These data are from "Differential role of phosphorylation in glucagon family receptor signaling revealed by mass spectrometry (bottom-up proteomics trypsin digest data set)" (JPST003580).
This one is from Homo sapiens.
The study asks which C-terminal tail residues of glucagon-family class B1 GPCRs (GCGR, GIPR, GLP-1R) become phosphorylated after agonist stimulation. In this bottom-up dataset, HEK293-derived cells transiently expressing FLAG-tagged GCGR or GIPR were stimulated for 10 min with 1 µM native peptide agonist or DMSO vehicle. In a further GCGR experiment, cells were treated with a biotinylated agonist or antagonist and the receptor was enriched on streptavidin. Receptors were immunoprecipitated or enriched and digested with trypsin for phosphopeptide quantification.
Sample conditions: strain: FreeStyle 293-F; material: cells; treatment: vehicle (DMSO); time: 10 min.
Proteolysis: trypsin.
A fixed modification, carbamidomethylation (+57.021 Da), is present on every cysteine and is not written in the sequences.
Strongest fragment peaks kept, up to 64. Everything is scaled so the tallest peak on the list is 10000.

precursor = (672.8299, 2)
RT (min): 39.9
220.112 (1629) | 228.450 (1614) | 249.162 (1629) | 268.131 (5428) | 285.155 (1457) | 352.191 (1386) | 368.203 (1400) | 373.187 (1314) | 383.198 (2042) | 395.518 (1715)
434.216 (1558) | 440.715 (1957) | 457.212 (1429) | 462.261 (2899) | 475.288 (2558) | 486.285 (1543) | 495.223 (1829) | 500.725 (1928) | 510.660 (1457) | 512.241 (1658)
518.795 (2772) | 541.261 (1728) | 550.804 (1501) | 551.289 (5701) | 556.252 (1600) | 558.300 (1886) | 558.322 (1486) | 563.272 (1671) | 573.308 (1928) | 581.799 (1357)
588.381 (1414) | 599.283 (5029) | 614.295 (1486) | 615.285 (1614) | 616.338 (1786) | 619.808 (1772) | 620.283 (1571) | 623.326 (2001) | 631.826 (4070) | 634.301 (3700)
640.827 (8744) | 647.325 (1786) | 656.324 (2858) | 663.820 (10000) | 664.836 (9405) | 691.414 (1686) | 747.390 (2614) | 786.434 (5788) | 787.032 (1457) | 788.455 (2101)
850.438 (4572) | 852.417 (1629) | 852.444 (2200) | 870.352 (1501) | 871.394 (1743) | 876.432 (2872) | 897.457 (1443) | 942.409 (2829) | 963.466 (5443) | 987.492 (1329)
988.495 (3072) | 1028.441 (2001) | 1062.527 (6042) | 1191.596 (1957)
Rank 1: EDLHDM(+15.99)LASLGK (firm)
Modified residues: oxidation on M6
Elemental formula: C56H93N15O21S
Calculated mass: 1343.6391 Da
Precursor mass error: +4.6 ppm
Share of listed intensity explained: 24%
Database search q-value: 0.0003
Neutral mass: 1343.645 Da
Order not fixed by the main ion series: E1-L3, A8-S9, L10-K12
Interpreted peaks:
475.29: y(5)
588.38: y(6) +L
368.20: y(7)^2 +M(+15.99)
850.44: y(8) +D
987.49: y(9) +H
495.22: b(4)
870.35: b(7) +DM(+15.99)L
1028.44: b(9) +AS
786.43: y(8)-64
640.83: p-64^2
663.82: p-18^2